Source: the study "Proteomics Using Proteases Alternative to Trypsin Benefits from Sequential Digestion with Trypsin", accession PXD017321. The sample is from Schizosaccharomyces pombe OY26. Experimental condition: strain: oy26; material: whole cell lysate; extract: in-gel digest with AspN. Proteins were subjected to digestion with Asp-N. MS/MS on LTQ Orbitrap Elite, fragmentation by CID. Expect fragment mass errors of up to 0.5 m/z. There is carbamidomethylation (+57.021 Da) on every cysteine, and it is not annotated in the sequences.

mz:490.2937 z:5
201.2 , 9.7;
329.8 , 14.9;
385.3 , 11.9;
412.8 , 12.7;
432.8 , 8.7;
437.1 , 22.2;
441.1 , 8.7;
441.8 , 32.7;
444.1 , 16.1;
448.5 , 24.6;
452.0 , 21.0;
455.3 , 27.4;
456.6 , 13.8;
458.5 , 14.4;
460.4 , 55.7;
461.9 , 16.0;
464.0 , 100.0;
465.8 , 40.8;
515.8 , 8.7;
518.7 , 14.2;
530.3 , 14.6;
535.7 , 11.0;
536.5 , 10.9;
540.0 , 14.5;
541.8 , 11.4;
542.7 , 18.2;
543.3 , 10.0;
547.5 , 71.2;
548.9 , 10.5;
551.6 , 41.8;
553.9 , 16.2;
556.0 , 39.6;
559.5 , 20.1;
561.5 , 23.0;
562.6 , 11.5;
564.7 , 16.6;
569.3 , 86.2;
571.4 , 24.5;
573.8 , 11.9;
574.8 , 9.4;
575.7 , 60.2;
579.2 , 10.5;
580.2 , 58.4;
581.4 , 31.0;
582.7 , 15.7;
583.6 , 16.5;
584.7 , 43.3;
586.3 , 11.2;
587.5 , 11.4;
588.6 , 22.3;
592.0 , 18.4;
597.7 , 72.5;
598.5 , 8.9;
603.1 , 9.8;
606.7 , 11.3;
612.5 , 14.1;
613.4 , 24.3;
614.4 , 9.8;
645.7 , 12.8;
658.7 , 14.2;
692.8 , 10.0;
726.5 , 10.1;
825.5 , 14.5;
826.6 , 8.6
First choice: DLRVELVKGYVKKNFPSTKLL - 0.99
Calculated monoisotopic mass: 2446.4312 Da; Error: +0.4 ppm; Explained intensity: 19%; Bonds covered: 9 of 20; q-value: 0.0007; From protein: Probable ATP-citrate synthase subunit 1 (SPBC1703.07, Q9P7W3); Residues: 504-524; Species: Schizosaccharomyces pombe; Observed mass: 2446.432 Da
Fragment assignments:
  201.2 a2
  385.3 b3
  460.4 y8++
  561.5 y5
  562.6 y5 13C
  587.5 b10++
  588.6 y10++
  597.7 b15+++
  613.4 b5
  614.4 b5 13C
  726.5 b6
  825.5 b7
  826.6 b7 13C